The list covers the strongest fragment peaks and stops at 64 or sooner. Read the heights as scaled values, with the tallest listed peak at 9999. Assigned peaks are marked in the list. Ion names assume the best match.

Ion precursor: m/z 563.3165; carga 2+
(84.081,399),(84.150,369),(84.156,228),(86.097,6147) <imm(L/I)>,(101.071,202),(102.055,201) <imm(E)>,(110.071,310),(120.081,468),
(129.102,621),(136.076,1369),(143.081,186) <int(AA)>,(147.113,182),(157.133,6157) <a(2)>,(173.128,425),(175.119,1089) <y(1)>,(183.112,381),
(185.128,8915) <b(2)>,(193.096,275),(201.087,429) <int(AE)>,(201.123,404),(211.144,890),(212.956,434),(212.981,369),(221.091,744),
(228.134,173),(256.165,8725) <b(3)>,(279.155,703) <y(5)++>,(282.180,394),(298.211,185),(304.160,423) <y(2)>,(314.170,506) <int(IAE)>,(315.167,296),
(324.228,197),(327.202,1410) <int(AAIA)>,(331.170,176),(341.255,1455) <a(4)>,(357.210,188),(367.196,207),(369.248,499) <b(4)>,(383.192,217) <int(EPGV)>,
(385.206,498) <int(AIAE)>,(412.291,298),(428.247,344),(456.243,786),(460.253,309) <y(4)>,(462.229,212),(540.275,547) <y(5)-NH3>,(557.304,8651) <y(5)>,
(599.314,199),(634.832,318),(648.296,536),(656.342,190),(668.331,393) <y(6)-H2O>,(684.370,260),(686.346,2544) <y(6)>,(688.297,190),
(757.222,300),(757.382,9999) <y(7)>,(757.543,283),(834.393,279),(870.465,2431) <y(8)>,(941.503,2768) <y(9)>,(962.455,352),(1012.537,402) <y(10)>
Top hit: LAAIAEPGVER (99%)
Precursor error: -0.5 ppm
Share of listed intensity explained: 82%
Bonds covered: 9 of 10
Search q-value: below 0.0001
Residues whose order the peaks leave open: G8-V9

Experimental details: Organism(s): Bos taurus. Sample details: strain: German Holstein; material: kidney cortex and medulla; medium: total mixed ration, 15% crude protein. Cleaved with trypsin. Measured on Q Exactive HF.